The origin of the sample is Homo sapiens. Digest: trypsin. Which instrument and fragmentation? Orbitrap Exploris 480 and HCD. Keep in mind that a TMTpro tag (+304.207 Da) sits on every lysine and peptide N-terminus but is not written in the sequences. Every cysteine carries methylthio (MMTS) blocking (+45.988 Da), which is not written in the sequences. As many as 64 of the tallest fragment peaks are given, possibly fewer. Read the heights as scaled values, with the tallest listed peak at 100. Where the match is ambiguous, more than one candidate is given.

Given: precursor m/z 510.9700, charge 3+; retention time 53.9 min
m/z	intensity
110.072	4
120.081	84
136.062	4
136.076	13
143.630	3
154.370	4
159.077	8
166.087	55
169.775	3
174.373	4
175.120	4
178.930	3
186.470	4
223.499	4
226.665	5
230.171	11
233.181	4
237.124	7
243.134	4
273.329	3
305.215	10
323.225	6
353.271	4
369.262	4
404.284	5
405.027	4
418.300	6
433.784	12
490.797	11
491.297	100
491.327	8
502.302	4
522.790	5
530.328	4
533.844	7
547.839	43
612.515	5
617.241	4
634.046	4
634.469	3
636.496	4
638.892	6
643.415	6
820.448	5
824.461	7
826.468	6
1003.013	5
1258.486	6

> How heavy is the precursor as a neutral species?
In daltons, 1529.888, from (m/z − 1.00728) × 3.

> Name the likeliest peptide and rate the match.
KEDLISAF - near certain, 99%

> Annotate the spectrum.
491.297: b3^2, 120.081: imm. F, 166.087: y1, 547.839: b4^2, 433.784: b2^2, 305.215: tag ion, 159.077: SA internal, 237.124: y2, 638.892: b6-H2O^2, 369.262: b1^2

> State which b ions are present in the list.
b1, b2, b3 and b4.

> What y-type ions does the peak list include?
y1 and y2.

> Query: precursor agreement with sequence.
The theoretical m/z is 510.9723, which gives an error of -4.5 ppm.